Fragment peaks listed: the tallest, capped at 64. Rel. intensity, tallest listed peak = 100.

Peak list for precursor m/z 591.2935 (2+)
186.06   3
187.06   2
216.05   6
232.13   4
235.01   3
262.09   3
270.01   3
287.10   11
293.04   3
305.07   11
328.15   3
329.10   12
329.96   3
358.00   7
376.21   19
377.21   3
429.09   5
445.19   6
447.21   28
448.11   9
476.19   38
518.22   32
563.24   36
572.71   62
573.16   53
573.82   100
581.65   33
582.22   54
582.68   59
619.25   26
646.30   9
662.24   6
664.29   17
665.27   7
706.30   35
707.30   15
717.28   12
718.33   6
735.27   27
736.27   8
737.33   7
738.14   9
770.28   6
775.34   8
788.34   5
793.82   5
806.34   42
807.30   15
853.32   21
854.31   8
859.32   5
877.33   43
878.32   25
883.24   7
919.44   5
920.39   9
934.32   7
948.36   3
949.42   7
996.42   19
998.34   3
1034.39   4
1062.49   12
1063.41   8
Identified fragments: 305.07: y3, 376.21: y4, 447.21: y5, 518.22: y6, 619.25: y7, 706.30: y8, 853.32: y9, 216.05: b2, 329.10: b3, 476.19: b4, 563.24: b5, 664.29: b6, 735.27: b7, 806.34: b8, 877.33: b9, 934.32: b10, 1062.49: b11, 287.10: y3-H2O, 429.09: y5-H2O, 948.36: y10-H2O, 949.42: y10-NH3, 646.30: b6-H2O, 717.28: b7-H2O, 788.34: b8-H2O, 859.32: b9-H2O, 582.22: p-H2O++, 377.21: y4 isotope, 448.11: y5 isotope, 665.27: b6 isotope, 707.30: y8 isotope, 736.27: b7 isotope, 807.30: b8 isotope, 854.31: y9 isotope, 878.32: b9 isotope, 1063.41: b11 isotope
Suggested sequence: SQIFSTAAAGQT, 0.99
PTMs: none | Chemical formula: C50H80N14O19 | Precursor mass error: +0.0 ppm | Intensity explained: 58% | Protein: Import motor subunit, mitochondrial (SSC1, P0CS90) | Location: 446-457 | Organism: Saccharomyces cerevisiae | Observed mass: 1180.572 Da

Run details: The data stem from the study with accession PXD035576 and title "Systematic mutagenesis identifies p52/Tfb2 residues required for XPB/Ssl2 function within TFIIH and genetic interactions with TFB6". The specimen is from Saccharomyces cerevisiae. Conditions of this sample: material: Rad3-protein A immunoprecipitate (TFIIH) from whole-cell extract; medium: CSM minus leucine; extract: IgG pull-down, TEV elution, trypsin digest. Protease used: trypsin. Note that the instrument was Orbitrap Eclipse. Expect fragment mass errors of up to 0.5 m/z.